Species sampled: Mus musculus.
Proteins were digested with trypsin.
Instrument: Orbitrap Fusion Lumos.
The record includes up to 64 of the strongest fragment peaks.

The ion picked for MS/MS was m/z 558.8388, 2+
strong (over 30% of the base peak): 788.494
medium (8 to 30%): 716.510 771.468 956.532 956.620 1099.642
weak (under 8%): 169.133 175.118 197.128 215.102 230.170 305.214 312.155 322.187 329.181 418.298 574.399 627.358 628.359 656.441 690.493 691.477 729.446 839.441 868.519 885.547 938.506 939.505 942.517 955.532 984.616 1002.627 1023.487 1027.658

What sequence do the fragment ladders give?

Precursor (2+) at m/z 558.8388: neutral mass 1115.663 Da.

b series, read from the N-terminus, starting from a proton (1.007):
b1 418.298: +417.291 = L/I with the terminal +304.21
b2 574.399: +156.101 = R
b4 788.494: +214.095 = perhaps D + V (order unknown)
b5 885.547: +97.053 = P
b6 984.616: +99.069 = V
Beyond the last b ion, up to the whole peptide (MH+, less water): 114.04 = N

These steps get as far as [TMTpro]-LR{214.095}PVN, leaving the gaps open. Read L as L or I.

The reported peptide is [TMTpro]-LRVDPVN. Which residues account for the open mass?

VD weighs 214.095, for the gap of 214.095.
Total: 1115.662 Da calculated, 1115.663 Da from the precursor.

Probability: 0.98
Annotation: 329.181 is y3, 418.298 is b1, 574.399 is b2, 788.494 is b4, 885.547 is b5, 984.616 is b6, 215.102 is y2-NH3, 312.155 is y3-NH3, 656.441 is b3-NH3, 771.468 is b4-NH3, 868.519 is b5-NH3, 956.620 is a6, 169.133 is int. PV-CO, 197.128 is int. PV, 305.214 is cleaved tag